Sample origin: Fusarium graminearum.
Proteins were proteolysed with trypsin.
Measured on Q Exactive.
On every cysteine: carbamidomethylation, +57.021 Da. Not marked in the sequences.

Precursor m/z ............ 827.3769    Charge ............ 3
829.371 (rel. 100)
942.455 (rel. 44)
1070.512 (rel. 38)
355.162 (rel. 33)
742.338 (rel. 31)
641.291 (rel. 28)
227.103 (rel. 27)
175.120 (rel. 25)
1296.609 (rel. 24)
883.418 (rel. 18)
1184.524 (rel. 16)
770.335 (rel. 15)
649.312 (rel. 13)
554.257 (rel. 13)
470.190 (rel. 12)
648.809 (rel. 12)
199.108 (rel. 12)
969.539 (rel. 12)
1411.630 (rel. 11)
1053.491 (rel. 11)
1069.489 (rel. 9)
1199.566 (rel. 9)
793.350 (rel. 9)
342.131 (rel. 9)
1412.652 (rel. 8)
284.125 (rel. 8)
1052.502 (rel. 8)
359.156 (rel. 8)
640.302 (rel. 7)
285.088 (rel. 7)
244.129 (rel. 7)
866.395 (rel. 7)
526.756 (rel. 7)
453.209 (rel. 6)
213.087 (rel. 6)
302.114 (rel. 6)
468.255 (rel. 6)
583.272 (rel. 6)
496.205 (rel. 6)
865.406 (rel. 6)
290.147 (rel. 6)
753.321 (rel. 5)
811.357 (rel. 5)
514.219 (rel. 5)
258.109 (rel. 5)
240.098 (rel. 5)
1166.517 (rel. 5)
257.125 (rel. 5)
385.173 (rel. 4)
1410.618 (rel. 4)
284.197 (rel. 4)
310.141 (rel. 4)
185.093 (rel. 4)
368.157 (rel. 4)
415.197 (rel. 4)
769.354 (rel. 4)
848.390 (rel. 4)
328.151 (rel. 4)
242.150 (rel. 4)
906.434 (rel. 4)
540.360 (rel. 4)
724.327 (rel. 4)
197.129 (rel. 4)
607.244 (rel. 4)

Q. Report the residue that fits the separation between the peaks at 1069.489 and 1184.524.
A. The residue mass of aspartate (D) is 115.027, which matches the gap of 115.035.

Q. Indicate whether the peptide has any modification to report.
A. No modification to report.

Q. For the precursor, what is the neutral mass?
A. Take the m/z, subtract 1.00728, multiply what remains by 3, and you get 2479.109 Da.

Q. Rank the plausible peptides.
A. {"GPETEQQLWDPEQLSTSTYDR": 0.99}

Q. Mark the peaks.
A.
mz,ion
175.120,y1
185.093,internal DP-CO
199.108,internal PE-CO
213.087,internal DP
227.103,internal PE
240.098,internal EQ-H2O
242.150,internal QL
257.125,internal QQ
258.109,internal EQ
284.125,b3
290.147,y2
302.114,internal WD
310.141,internal PET-H2O
328.151,internal PET
342.131,internal DPE
355.162,internal PEQ
359.156,internal TEQ
385.173,b4
415.197,internal LWD
453.209,y3
470.190,internal DPEQ
496.205,b5-H2O
514.219,b5
526.756,y9-H2O^2+
554.257,y4
641.291,y5
648.809,y11^2+
649.312,y11^2+ iso1
724.327,y6-H2O
742.338,y6
770.335,b7
811.357,y7-H2O
829.371,y7
865.406,b8-H2O
866.395,b8-NH3
883.418,b8
942.455,y8
1052.502,y9-H2O
1053.491,y9-NH3
1069.489,b9
1070.512,y9
1166.517,b10-H2O
1184.524,b10
1199.566,y10
1296.609,y11
1410.618,b12
1411.630,y12

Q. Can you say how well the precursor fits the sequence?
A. Calculated m/z: 827.3786; error: -2.0 ppm.